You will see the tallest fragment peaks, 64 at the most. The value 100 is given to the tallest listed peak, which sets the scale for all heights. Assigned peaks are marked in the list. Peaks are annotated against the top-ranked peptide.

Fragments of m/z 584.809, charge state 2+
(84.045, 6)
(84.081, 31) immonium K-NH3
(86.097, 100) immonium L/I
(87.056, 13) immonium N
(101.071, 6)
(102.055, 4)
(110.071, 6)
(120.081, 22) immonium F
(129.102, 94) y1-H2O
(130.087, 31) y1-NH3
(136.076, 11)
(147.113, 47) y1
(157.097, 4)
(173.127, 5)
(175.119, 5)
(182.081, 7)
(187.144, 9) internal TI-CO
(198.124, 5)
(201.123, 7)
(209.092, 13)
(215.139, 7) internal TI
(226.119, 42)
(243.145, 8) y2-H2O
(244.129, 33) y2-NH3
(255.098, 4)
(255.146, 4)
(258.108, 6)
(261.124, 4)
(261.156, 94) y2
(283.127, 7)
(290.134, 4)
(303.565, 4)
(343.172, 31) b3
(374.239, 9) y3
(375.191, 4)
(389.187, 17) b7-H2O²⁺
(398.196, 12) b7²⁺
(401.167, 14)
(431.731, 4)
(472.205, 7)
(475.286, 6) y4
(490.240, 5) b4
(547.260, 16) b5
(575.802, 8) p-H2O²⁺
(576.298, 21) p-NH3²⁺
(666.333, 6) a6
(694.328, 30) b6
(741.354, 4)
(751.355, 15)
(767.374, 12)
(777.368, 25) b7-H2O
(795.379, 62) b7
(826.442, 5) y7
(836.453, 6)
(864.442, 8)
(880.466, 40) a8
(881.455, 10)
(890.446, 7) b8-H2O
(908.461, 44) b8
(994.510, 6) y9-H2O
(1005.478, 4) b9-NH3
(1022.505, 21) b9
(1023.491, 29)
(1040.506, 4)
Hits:
1) RADFGFTINK (confidence 99%)
PTMs: none | Theoretical neutral mass: 1167.6037 Da | Explained intensity: 76% | Backbone bonds with an ion: 7 of 9 | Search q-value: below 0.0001 | Taxon: Bos taurus | Order not shown by the fragments: R1-D3

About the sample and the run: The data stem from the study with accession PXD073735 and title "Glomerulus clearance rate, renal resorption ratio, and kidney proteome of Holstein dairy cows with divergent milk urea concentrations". The sample was taken from Bos taurus. The sample: strain: German Holstein; material: kidney cortex and medulla; medium: total mixed ration, 15% crude protein. The protease here was trypsin. Source instrument: Q Exactive HF.